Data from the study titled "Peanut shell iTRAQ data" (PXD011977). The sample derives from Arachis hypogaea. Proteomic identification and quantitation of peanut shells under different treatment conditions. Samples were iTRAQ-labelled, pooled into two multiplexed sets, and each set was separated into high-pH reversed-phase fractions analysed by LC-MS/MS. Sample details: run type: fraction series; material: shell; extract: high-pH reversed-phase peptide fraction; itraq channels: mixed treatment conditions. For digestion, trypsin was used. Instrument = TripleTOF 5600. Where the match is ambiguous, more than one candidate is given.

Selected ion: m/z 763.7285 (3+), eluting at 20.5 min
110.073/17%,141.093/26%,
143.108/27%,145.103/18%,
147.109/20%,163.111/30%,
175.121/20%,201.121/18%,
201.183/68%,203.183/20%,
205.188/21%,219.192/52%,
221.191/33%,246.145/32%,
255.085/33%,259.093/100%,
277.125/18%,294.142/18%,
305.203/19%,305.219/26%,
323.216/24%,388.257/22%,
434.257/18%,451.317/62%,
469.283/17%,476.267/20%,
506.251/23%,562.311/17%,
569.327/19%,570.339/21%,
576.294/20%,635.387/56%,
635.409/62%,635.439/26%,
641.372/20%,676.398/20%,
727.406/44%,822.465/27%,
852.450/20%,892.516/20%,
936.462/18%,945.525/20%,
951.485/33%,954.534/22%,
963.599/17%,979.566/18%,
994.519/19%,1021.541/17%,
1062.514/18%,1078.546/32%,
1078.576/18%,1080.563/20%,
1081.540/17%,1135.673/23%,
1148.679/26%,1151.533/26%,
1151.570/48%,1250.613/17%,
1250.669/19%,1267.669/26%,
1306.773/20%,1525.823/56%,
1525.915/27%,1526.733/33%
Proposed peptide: [+304.2054]-TSSIEEEAVFEQPSK[+304.2054] (confidence 0.99)
Precursor mass error: -15.7 ppm | Intensity explained: 18% | Species: Arachis hypogaea | Measured neutral mass: 2288.164 Da
Fragment matches: [(451.317, "y1+"), (562.311, "b3-H2O+"), (635.409, "y3+"), (822.465, "b5+"), (892.516, "y5+"), (951.485, "b6+"), (1062.514, "b7-H2O+"), (1151.570, "b8+"), (1526.733, "b11+")]